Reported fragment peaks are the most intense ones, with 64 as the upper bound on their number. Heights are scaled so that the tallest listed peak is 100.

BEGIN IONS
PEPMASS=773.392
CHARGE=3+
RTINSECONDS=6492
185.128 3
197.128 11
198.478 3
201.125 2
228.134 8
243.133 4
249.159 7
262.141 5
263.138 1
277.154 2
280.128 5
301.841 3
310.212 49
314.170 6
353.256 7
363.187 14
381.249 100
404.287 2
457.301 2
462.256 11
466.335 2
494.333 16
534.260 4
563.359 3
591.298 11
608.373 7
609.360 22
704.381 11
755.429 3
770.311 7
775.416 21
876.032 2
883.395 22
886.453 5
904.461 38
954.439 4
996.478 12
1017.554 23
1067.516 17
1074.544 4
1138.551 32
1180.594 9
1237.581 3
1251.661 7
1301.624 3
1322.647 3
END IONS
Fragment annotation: y2 = 262.141; y3 = 363.187; y4 = 462.256; y5 = 591.298; y6 = 704.381; y7 = 775.416; y8 = 904.461; y9 = 1017.554; y10 = 1180.594; y11 = 1251.661; b7 = 770.311; b8 = 883.395; b9 = 996.478; b10 = 1067.516; b10^2 = 534.260; b11 = 1138.551; b12 = 1301.624; y8-H2O = 886.453; int(LA) = 185.128; int(EL) = 243.133; int(YL-CO) = 249.159; int(YL) = 277.154; int(LEA) = 314.170
Suggested sequence: AGIHDM[Oxidation]ELLAAYLEALEVTDK
Match probability: 99%
Molecular formula: C102H164N24O35S
Monoisotopic mass: 2317.1512 Da
Share of listed intensity explained: 51%
Species: Sordaria macrospora
Order not fixed by the main ion series: A1-E7, D20-K21

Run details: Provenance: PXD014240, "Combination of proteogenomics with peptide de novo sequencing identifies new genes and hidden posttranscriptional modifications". The material is from Sordaria macrospora. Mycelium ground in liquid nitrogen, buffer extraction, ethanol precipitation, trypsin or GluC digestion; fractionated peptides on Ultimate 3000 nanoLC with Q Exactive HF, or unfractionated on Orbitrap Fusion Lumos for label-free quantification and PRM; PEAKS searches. Sample conditions: strain: R19027 (wild type); genotype: wild type; genome: PRJNA391581; material: mycelium; time: 7 days; medium: BMM liquid medium; method: trypsin digestion, pH 8. The digest was prepared with trypsin.